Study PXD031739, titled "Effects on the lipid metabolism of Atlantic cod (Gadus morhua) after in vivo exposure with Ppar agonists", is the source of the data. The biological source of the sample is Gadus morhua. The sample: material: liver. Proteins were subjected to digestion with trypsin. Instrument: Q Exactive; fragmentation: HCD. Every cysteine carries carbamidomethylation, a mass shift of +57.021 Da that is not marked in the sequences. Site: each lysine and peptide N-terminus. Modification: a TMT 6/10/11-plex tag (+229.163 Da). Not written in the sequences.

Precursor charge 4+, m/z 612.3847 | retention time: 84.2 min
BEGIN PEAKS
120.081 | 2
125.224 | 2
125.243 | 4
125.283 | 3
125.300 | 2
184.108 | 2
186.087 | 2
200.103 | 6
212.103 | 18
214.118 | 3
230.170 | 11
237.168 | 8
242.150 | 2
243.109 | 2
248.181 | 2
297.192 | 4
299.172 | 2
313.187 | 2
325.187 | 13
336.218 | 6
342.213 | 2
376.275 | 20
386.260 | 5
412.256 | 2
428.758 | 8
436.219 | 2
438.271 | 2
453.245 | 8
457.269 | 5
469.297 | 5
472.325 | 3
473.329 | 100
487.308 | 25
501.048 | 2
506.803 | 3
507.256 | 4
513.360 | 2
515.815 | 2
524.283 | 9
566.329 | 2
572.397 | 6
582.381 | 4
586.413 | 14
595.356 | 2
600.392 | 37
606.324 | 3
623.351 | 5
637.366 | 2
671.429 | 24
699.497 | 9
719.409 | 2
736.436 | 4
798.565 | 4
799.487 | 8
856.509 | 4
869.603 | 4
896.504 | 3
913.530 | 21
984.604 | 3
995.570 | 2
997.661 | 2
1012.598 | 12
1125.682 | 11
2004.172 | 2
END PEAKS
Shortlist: {"GVTIAQGGVLPNIQAVLLPK": "99%"}
Mods: only the fixed ones
Formula: C107[13C]8H198N26[15N]2O29
Calculated mass: 2445.5089 Da
Intensity explained: 85%
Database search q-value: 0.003
Observed mass: 2445.510 Da
Peptide ends: one end was not made by the enzyme
Identified fragments: 473.329 is y2 | 600.392 is b4 | 487.308 is b3 | 671.429 is b5 | 913.530 is b8 | 376.275 is y1 | 212.103 is int. PN | 586.413 is y3 | 325.187 is int. LPN | 1012.598 is b9 | 1125.682 is b10 | 230.170 is whole tag | 699.497 is y4 | 524.283 is int. PNIQA | 453.245 is int. PNIQ | 237.168 is y2²⁺ | 799.487 is b6 | 200.103 is int. AQ | 572.397 is a4 | 469.297 is b3-H2O | 386.260 is b2 | 623.351 is int. PNIQAV | 856.509 is b7 | 582.381 is b4-H2O | 798.565 is y5 | 869.603 is y6 | 984.604 is a9 | 214.118 is int. GGV | 896.504 is b8-NH3 | 186.087 is int. QG | 299.172 is int. QAV | 313.187 is int. IAQ | 184.108 is int. PN-CO | 412.256 is int. IQAV | 242.150 is int. IQ | 243.109 is int. QGG | 997.661 is y7 | 438.271 is int. LPNI | 995.570 is b9-NH3